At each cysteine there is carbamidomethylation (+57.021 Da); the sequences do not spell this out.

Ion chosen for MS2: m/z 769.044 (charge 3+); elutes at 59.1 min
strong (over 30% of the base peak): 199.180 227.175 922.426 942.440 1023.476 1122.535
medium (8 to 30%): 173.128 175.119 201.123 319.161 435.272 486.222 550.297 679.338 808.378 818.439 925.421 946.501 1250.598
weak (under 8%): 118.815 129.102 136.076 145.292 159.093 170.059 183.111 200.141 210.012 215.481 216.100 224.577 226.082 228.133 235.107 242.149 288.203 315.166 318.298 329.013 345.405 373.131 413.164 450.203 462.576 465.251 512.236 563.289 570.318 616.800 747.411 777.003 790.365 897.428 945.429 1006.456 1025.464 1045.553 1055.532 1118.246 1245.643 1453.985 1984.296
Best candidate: LLVDENEEIQVTNEEDFIR
Match confidence: 0.99
Lower-ranked matches: none close
Molecular formula: C99H157N25O38 | Intensity explained: 73% | Protein: Zinc finger FYVE domain-containing protein 1 (ZFYVE1, Q9HBF4) | Order not fixed by the main ion series: V3-E5, N6-E8
Peaks accounted for:
* 173.128 = VT-CO internal
* 175.119 = y1
* 183.111 = VT-H2O internal
* 199.180 = a2
* 200.141 = QV-CO internal
* 201.123 = VT internal
* 216.100 = TN internal
* 227.175 = b2
* 228.133 = QV internal
* 242.149 = IQ internal
* 288.203 = y2
* 315.166 = VTN internal
* 435.272 = y3
* 486.222 = NEEI internal
* 512.236 = y8++
* 550.297 = y4
* 570.318 = b5
* 616.800 = y10-H2O++
* 679.338 = y5
* 790.365 = y6-H2O
* 808.378 = y6
* 922.426 = y7
* 925.421 = b8-NH3
* 942.440 = b8
* 1006.456 = y8-NH3
* 1023.476 = y8
* 1055.532 = b9
* 1122.535 = y9
* 1250.598 = y10

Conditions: Source organism: Homo sapiens. The fragments were produced by HCD.